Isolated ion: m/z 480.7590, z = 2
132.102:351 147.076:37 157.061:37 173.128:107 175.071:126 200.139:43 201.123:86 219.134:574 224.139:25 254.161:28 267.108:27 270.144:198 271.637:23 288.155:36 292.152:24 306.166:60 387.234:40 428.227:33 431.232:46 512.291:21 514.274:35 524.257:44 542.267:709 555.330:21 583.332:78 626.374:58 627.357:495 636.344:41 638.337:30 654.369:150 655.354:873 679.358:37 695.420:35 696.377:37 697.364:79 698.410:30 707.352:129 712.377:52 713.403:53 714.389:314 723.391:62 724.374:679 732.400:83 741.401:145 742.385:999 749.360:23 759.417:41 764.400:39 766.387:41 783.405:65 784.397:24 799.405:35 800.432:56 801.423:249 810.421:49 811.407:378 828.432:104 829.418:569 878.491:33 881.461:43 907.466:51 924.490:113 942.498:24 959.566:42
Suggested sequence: RPSSNLSSL (confidence 99%)
Elemental formula: C39H69N13O15
Matched intensity: 75%
Bonds covered: 6 of 8
Protein's organism: Homo sapiens
Measured neutral mass: 959.503 Da
Order not shown by the fragments: R1-P2
Annotation: y1 = 132.102, int SS-CO = 147.076, int SS-H2O = 157.061, int SS = 175.071, y2-H2O = 201.123, y2 = 219.134, b2 = 254.161, b5++ = 271.637, y3-H2O = 288.155, y3 = 306.166, b4 = 428.227, a5 = 514.274, b5-H2O = 524.257, b5 = 542.267, a6 = 627.357, b6 = 655.354, y7 = 707.352, a7 = 714.389, b7-H2O = 724.374, b7 = 742.385, a8 = 801.423, b8-H2O = 811.407, b8 = 829.418

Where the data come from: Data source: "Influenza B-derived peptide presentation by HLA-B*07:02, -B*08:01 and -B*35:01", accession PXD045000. Sample organism: Homo sapiens. Cryomilled cell lysis, HLA-I immunoaffinity purification with W6/32, acid elution, RP-HPLC fractionation pooled into 9 pools, iRT peptides spiked; DDA LC-MS/MS on Q Exactive Plus. Experimental condition: strain: C1R.B*07:02; material: B-lymphoblastoid cells; genotype: transfected with HLA-B*07:02; treatment: uninfected; extract: HLA class I peptides immunopurified with W6/32 antibody; fraction: pool 2. Digestion protocol: none (no protease).